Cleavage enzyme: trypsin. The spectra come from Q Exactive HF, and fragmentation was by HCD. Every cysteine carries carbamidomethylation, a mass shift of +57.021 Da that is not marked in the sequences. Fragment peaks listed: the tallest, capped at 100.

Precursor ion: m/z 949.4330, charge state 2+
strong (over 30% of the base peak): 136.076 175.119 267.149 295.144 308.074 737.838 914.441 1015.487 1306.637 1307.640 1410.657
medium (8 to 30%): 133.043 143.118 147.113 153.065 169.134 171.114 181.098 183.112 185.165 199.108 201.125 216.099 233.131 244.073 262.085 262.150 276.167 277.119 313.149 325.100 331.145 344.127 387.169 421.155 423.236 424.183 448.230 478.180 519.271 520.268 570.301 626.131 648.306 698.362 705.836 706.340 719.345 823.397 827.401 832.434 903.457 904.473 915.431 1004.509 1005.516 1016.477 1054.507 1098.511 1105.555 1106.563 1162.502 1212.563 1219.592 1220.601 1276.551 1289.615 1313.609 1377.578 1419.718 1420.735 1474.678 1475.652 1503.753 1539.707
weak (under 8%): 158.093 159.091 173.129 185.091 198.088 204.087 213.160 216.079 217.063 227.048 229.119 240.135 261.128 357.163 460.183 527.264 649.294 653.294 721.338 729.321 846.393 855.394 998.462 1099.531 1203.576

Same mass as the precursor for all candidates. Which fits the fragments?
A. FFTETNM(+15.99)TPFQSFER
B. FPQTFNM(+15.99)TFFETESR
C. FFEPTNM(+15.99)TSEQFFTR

C.

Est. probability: 90%
Fragment annotation: [(175.119, "y1"), (276.167, "y2"), (423.236, "y3"), (570.301, "y4"), (698.362, "y5"), (827.401, "y6"), (914.441, "y7"), (1015.487, "y8"), (1162.502, "y9"), (1276.551, "y10"), (1474.678, "y12"), (737.838, "y12^2"), (295.144, "b2"), (424.183, "b3"), (158.093, "y1-17"), (998.462, "y8-17"), (1212.563, "y10-64"), (1313.609, "y11-64"), (1410.657, "y12-64"), (705.836, "y12-64^2"), (729.321, "y12-17^2"), (1539.707, "y13-64"), (267.149, "a2"), (313.149, "internal PTN"), (460.183, "internal PTNM(+15.99)"), (706.340, "y12-64^2+i")]
Likely also present: AVCM(+15.99)LSNTTAIAEAWSR (2+, m/z 948.95): b2 171.114, y2 262.150, b3 331.145, y3 448.230, b4 478.180, y4 519.271, y5 648.306, y6 719.345, y7 832.434, y12 1306.637, y13 1419.718